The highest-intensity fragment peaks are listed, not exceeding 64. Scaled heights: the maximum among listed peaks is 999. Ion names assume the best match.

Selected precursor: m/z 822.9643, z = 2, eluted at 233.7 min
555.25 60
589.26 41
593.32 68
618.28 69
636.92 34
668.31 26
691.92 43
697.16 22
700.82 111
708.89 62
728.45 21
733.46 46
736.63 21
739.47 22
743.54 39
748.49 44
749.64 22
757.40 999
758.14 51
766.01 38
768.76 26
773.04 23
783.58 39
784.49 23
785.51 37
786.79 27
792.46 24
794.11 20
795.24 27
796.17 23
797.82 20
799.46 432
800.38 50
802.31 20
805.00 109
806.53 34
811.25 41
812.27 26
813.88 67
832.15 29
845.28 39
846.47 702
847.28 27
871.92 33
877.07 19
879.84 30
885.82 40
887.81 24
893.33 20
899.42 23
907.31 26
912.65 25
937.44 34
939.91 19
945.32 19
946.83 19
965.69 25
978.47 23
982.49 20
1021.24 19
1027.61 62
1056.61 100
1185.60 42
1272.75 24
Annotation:
846.47	b6
799.46	y7
1056.61	b8
618.28	b4
1027.61	y9
800.38	y7 isotope
733.46	b5
1185.60	b9
589.26	y5
847.28	b6 isotope
1272.75	b10
Proposed peptide: [TMT6plex]-TSTVDLPIESQLL
Confidence in the match: 99%
Not ruled out: -
Modified residues: a TMT 6/10/11-plex tag on the N-terminus; Molecular formula: C70[13C]4H126N15[15N]O25; Calculated monoisotopic mass: 1643.9185 Da; Precursor error: -2.7 ppm; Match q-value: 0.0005; Neutral mass: 1643.914 Da

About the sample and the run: The sample material stems from Rattus norvegicus. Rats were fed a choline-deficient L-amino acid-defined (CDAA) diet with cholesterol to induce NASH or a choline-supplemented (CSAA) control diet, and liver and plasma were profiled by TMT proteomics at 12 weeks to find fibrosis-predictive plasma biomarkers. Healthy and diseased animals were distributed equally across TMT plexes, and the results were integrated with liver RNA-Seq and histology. Sample conditions: strain: Han Wistar (RjHan:WI); time: 12 weeks on diet; diet: CDAA and CSAA animals mixed in one TMT plex. Peptides were produced with trypsin as the protease. The instrument was Orbitrap Fusion Lumos, and the fragmentation method was CID. Low-resolution MS/MS; allow 0.5 m/z on fragment masses.